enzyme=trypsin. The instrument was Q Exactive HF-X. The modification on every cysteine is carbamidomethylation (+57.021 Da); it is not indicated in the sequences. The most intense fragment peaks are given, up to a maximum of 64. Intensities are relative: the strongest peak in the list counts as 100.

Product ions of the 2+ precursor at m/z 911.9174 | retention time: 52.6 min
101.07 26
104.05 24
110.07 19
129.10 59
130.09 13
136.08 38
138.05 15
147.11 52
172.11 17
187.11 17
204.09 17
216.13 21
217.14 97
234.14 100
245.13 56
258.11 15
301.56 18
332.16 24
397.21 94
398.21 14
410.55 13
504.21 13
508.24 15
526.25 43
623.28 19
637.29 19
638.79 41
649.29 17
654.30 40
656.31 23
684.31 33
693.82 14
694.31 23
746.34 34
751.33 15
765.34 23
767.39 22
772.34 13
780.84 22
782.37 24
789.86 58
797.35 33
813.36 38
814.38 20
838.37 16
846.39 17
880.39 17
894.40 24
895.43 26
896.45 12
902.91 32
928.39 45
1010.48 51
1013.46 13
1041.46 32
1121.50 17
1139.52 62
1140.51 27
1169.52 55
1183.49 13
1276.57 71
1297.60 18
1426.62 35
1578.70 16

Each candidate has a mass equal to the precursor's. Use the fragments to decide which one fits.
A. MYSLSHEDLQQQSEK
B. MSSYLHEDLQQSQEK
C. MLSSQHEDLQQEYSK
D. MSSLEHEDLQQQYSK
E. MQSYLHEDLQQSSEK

Candidate C. Series b and y, matched ions: 2 for A, 2 for B, 24 for C, 5 for D and 4 for E.

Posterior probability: 0.99
Peak identities: 101.07 (Imm-Q), 104.05 (Imm-M), 110.07 (Imm-H), 129.10 (y1-H2O), 130.09 (y1-NH3), 136.08 (Imm-Y), 147.11 (y1), 216.13 (y2-H2O), 217.14 (a2), 234.14 (y2), 245.13 (b2), 258.11 (internal QE), 332.16 (b3), 397.21 (y3), 508.24 (y4-H2O), 526.25 (y4), 637.29 (y5-NH3), 638.79 (y10++), 649.29 (b11++), 654.30 (y5), 656.31 (a6), 684.31 (b6), 693.82 (y11-H2O++), 694.31 (y11-NH3++), 746.34 (y12++), 765.34 (y6-NH3), 780.84 (y13-H2O++), 782.37 (y6), 789.86 (y13++), 813.36 (b7), 846.39 (y14++), 902.91 (p-H2O++), 928.39 (b8), 1010.48 (y8), 1041.46 (b9), 1121.50 (y9-H2O), 1139.52 (y9), 1169.52 (b10), 1276.57 (y10), 1297.60 (b11), 1426.62 (b12), 1578.70 (y13)